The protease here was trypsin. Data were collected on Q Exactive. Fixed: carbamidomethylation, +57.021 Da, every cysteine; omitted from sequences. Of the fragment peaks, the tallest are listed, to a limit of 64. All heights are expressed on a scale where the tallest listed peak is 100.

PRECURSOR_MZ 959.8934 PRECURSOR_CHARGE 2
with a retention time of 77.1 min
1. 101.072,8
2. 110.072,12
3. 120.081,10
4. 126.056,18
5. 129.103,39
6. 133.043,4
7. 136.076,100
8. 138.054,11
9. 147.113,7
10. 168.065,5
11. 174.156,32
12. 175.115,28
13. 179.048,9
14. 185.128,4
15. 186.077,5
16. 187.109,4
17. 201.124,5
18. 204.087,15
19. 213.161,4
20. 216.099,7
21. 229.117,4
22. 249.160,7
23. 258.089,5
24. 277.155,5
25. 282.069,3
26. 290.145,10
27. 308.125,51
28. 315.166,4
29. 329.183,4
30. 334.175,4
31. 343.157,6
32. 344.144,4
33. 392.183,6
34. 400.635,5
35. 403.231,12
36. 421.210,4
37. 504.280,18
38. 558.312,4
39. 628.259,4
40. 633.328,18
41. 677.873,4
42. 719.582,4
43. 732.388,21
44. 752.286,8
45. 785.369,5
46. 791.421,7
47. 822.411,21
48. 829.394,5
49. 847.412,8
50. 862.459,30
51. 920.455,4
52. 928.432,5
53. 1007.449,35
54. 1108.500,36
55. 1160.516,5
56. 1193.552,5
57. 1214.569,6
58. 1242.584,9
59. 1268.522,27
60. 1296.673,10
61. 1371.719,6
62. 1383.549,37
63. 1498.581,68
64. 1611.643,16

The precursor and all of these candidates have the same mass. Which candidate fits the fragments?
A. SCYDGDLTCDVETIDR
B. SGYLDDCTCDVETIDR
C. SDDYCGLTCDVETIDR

SGYLDDCTCDVETIDR, option B.

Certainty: 0.99
Assigned peaks: 136.076 immonium Y; 1498.581 y12; 308.125 b3; 1383.549 y11; 1108.500 y9; 1007.449 y8; 1268.522 y10; 732.388 y6; 633.328 y5; 504.280 y4; 1611.643 y13; 403.231 y3; 290.145 y2; 847.412 y7; 249.160 internal YL-CO; 392.183 internal YLD; 829.394 y7-H2O; 201.124 internal LD-CO; 277.155 internal YL; 229.117 internal LD; 421.210 b4; 344.144 internal LDD; 334.175 internal GYL; 133.043 immonium C(cam)